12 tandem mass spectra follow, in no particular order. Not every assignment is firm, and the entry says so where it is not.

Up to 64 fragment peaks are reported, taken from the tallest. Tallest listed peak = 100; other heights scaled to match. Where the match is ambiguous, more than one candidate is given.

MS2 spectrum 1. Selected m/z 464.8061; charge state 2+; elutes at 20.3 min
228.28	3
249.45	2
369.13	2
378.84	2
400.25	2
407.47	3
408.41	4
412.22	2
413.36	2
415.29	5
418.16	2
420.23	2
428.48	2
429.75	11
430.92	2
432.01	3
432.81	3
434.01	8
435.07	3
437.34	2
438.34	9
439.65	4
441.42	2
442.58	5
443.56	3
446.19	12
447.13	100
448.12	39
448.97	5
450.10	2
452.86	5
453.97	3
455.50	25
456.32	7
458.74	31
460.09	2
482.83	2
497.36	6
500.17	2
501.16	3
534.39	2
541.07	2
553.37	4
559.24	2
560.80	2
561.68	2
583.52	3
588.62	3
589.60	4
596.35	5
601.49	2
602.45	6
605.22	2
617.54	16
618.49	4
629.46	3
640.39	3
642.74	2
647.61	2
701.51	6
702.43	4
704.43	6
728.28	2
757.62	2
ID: VLKSLRGR
Certainty: very weak, 15%
Also possible: LNVK(+8)PLAR(+10) (very weak, 15%); something unlisted (moderate, 70%)
More than one peptide fits the precursor and some of the fragments.
Measured neutral mass: 927.598 Da
Ion assignments (first sequence): 455.50 (precursor-H2O++)

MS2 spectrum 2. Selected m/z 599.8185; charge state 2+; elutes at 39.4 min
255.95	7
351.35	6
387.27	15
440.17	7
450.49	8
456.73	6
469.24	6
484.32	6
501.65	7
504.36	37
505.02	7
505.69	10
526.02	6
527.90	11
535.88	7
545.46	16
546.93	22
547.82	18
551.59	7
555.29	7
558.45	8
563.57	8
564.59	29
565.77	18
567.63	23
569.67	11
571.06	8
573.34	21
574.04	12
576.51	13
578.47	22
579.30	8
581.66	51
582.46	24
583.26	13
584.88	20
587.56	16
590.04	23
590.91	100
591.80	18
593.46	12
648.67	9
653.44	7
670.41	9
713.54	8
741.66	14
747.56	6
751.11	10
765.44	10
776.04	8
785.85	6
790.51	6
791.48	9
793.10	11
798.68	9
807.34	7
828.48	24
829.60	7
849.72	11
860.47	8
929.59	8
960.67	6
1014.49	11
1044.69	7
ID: LASVSADAEVAR(+10)
Certainty: strong, 90%
Also possible: none found
Elemental formula: C43[13C]6H85N11[15N]4O19
Precursor error: -0.4 ppm
Protein: Microtubule-associated protein 2 (Map2, P20357)
Location: 821-832
Measured neutral mass: 1197.622 Da
Ion assignments: 440.17 (b5-H2O); 484.32 (y4); 555.29 (y5); 590.91 (precursor-H2O++); 653.44 (y6-NH3); 670.41 (y6); 828.48 (y8); 829.60 (y8 isotope); 1014.49 (y10 or b11)

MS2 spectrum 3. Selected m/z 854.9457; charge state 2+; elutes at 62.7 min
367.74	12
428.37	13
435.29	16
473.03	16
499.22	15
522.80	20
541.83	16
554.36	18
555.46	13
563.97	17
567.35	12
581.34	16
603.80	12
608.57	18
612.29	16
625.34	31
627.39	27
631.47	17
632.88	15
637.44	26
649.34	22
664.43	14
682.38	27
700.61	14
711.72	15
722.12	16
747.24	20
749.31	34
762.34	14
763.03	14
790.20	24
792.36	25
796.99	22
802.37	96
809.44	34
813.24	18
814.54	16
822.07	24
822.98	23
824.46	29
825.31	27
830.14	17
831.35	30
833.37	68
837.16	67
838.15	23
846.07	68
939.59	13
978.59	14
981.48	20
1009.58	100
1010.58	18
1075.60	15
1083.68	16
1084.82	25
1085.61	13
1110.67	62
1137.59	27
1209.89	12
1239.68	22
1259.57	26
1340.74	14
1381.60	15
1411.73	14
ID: ALLATETPEASAPGTSGK(+8)
Certainty: very strong, 99%
Also possible: none found
Elemental formula: C66[13C]6H121N17[15N]2O28
Precursor error: -0.1 ppm
Protein: Ribosomal L1 domain-containing protein 1 (Rsl1d1, Q8BVY0)
Location: 393-410
Measured neutral mass: 1707.877 Da
Ion assignments: 554.36 (y6); 581.34 (b6-H2O); 625.34 (y7); 682.38 (b7-H2O); 700.61 (b7); 763.03 (y16++); 846.07 (precursor-H2O++); 1009.58 (y11); 1010.58 (y11 isotope); 1110.67 (y12); 1137.59 (b12-H2O); 1239.68 (y13); 1340.74 (y14); 1411.73 (y15)

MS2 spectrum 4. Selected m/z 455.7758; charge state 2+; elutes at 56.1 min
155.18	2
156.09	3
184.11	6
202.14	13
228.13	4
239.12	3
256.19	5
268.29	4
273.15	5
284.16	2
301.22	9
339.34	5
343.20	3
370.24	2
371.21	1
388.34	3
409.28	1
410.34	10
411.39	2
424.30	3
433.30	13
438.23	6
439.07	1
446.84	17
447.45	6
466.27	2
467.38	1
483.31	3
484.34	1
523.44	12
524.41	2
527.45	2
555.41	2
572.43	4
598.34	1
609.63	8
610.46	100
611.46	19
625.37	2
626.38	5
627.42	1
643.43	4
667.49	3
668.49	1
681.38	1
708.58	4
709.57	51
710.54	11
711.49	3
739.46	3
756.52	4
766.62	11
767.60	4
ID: TTANLAALK(+8)
Certainty: very strong, 99%
Also possible: none found
Elemental formula: C33[13C]6H71N9[15N]2O13
Precursor error: -0.5 ppm
Protein: 3'-5' RNA helicase YTHDC2 (Ythdc2, B2RR83)
Location: 1113-1121
Measured neutral mass: 909.537 Da
Ion assignments: 155.18 (y1); 256.19 (b3-H2O); 268.29 (y2); 339.34 (y3); 388.34 (b4); 410.34 (y4); 411.39 (y4 isotope); 446.84 (precursor-H2O++); 483.31 (b5-H2O); 523.44 (y5); 524.41 (y5 isotope); 555.41 (b6-NH3); 572.43 (b6); 626.38 (b7-NH3); 627.42 (b7-NH3 isotope); 643.43 (b7); 708.58 (y7); 739.46 (b8-NH3); 756.52 (b8)

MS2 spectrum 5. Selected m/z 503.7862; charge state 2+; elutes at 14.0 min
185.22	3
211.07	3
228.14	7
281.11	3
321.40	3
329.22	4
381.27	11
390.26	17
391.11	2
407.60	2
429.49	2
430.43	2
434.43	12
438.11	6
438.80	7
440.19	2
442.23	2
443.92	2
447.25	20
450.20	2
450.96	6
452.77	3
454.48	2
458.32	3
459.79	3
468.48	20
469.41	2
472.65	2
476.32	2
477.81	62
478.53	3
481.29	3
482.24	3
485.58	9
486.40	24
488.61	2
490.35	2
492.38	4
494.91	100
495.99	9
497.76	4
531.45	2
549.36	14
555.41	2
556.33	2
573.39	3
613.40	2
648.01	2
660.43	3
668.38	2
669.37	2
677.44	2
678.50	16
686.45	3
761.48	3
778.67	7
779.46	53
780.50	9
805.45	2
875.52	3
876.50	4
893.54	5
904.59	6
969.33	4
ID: LNTEDIK(+8)R(+10)
Certainty: very strong, 99%
Also possible: none found
Elemental formula: C29[13C]12H73N7[15N]6O15
Precursor error: +0.5 ppm
Protein: ATP-citrate synthase (Acly, Q91V92)
Location: 160-167
Measured neutral mass: 1005.558 Da
Ion assignments: 185.22 (y1); 211.07 (b2-NH3); 228.14 (b2); 321.40 (y2); 329.22 (b3); 381.27 (y6-H2O++); 390.26 (y6++); 434.43 (y3); 440.19 (b4-H2O); 447.25 (y7++); 458.32 (b4); 494.91 (precursor-H2O++); 549.36 (y4); 556.33 (b5-NH3); 573.39 (b5); 660.43 (y5-H2O); 668.38 (b6-H2O); 678.50 (y5); 686.45 (b6); 761.48 (y6-H2O); 779.46 (y6); 780.50 (y6 isotope); 805.45 (b7-NH3); 875.52 (y7-H2O); 876.50 (y7-NH3); 893.54 (y7)

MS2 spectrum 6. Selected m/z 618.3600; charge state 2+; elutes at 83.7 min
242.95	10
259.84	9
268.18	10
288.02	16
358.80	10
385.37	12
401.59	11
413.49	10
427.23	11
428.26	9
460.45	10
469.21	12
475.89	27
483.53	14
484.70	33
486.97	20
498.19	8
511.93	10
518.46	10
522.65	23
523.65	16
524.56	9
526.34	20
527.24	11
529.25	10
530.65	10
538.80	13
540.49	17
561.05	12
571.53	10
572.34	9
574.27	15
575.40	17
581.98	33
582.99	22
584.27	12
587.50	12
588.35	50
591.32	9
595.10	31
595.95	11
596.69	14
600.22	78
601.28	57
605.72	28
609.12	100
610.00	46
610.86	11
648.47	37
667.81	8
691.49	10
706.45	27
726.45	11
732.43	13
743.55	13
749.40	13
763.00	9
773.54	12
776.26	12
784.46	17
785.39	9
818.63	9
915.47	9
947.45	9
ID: not identified
Measured neutral mass: 1234.705 Da

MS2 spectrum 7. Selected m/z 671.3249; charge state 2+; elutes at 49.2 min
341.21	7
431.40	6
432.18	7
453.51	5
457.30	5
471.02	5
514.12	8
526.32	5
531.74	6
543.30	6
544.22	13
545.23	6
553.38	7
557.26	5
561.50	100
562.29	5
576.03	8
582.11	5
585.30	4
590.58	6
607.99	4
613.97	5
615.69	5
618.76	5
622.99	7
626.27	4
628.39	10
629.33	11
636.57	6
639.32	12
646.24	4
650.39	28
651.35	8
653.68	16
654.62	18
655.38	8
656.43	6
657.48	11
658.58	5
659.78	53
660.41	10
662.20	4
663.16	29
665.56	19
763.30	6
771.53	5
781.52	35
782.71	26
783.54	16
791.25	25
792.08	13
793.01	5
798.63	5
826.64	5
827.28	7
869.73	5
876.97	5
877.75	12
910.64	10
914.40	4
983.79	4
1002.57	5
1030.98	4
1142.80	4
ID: YGPNELPTEEGK(+8)
Certainty: weak, 50%
Also possible: something unlisted (weak, 50%)
Measured neutral mass: 1340.635 Da
Ion assignments: 341.21 (y3); 432.18 (b4); 543.30 (b5-H2O); 544.22 (b5-NH3); 545.23 (b5-NH3 isotope); 553.38 (y5-H2O); 561.50 (b5 or y10++); 650.39 (y6-H2O); 657.48 (b6-NH3); 658.58 (b6-NH3 isotope); 771.53 (b7); 781.52 (y7); 910.64 (y8)

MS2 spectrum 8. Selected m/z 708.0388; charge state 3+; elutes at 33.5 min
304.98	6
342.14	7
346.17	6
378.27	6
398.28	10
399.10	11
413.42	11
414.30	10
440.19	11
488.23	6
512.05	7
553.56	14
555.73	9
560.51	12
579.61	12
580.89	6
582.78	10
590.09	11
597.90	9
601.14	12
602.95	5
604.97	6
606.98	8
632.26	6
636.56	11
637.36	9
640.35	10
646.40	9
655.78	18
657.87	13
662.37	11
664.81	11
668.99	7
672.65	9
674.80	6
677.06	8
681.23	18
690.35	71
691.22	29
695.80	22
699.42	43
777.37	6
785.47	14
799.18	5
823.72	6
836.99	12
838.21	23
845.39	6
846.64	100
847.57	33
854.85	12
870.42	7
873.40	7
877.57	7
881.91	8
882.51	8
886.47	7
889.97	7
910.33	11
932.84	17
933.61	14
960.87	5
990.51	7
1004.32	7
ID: unknown
Measured neutral mass: 2121.095 Da

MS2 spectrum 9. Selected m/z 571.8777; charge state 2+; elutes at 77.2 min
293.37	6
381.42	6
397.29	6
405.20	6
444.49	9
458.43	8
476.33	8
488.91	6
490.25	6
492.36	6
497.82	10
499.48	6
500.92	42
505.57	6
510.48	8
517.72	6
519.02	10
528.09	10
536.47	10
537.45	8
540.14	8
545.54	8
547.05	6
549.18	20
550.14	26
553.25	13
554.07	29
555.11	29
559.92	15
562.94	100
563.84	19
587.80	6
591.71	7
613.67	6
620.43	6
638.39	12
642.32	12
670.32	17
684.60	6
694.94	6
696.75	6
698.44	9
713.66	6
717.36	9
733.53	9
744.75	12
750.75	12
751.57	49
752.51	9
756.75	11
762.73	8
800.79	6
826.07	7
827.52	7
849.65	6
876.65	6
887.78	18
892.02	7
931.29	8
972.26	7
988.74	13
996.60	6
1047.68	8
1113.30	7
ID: AAIK(+8)LQELLK(+8)
Certainty: very strong, 99%
Also possible: none found
Elemental formula: C40[13C]12H95N9[15N]4O14
Precursor error: +0.3 ppm
Protein: Ribosome-binding protein 1 (Rrbp1, Q99PL5)
Location: 1561-1570
Measured neutral mass: 1141.741 Da
Ion assignments: 381.42 (y3); 444.49 (y7++); 500.92 (y8++); 505.57 (b5); 510.48 (y4); 536.47 (y9++); 562.94 (precursor-H2O++); 620.43 (y5-H2O); 638.39 (y5); 733.53 (y6-H2O); 751.57 (y6); 752.51 (y6 isotope); 762.73 (b7); 887.78 (y7); 988.74 (b9)

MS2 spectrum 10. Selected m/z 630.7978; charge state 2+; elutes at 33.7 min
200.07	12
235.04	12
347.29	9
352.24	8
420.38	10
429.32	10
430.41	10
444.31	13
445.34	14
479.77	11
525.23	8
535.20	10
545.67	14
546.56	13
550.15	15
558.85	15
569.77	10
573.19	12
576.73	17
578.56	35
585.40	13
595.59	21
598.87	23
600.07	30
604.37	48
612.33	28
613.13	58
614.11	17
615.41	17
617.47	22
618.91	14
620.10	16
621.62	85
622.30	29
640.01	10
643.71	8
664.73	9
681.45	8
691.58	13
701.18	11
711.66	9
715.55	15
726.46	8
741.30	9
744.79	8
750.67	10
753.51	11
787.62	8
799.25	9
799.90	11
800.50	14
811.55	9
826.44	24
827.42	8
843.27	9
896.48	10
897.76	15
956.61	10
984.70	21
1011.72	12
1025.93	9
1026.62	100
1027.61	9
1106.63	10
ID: not identified
Measured neutral mass: 1259.581 Da

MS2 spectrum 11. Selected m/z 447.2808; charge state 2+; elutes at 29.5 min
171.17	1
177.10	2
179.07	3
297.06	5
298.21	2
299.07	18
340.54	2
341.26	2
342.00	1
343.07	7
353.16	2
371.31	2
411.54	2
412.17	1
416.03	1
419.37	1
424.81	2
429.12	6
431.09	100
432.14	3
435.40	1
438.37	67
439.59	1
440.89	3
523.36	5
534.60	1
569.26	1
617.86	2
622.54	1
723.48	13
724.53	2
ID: VATVPGTLK(+8)
Certainty: weak, 55%
Also possible: something unlisted (weak, 45%)
Measured neutral mass: 892.547 Da
Ion assignments: 371.31 (b4); 438.37 (precursor-H2O++); 523.36 (y5); 723.48 (y7); 724.53 (y7 isotope)

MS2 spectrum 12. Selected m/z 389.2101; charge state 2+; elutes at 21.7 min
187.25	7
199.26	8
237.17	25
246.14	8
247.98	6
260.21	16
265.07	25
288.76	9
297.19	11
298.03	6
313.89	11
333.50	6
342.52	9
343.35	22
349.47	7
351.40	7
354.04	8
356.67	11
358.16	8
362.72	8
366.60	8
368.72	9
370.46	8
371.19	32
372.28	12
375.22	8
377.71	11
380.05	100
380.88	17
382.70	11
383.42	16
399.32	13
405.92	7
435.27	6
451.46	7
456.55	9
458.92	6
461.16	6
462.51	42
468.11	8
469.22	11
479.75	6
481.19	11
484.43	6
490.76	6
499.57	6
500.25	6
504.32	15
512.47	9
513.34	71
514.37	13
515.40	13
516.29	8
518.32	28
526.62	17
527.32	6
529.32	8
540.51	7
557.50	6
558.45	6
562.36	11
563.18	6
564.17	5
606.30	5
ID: TYGLGTR(+10)
Certainty: strong, 90%
Also possible: none found
Elemental formula: C27[13C]6H54N6[15N]4O11
Precursor error: +0.0 ppm
Protein: Leucine--tRNA ligase, cytoplasmic (Lars1, Q8BMJ2)
Location: 578-584
Measured neutral mass: 776.406 Da
Ion assignments: 237.17 (a2); 265.07 (b2); 343.35 (y3); 380.05 (precursor-H2O++); 435.27 (b4); 513.34 (y5); 514.37 (y5 isotope)

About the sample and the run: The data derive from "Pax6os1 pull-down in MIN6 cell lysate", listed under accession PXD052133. Derived from Mus musculus. RNA pull-down to identify proteins binding the lncRNA Pax6os1 in the mouse insulinoma beta cell line MIN6. In vitro transcribed aptamer-tagged Pax6os1 or a control Slc16a1 3' UTR RNA was incubated with heavy or light SILAC-labelled MIN6 lysates respectively, and the eluates were mixed and analysed in two replicate sets. Streptavidin-aptamer tagged RNA bait on streptavidin beads, incubated with SILAC MIN6 lysate (heavy: Pax6os1; light: Slc16a1 3' UTR control), biotin elution; Orbitrap Fusion LC-MS/MS. Proteolytic enzyme: trypsin. Instrument = Orbitrap Fusion; fragmentation = CID. Fragments were measured at unit resolution, so match them within 0.5 m/z.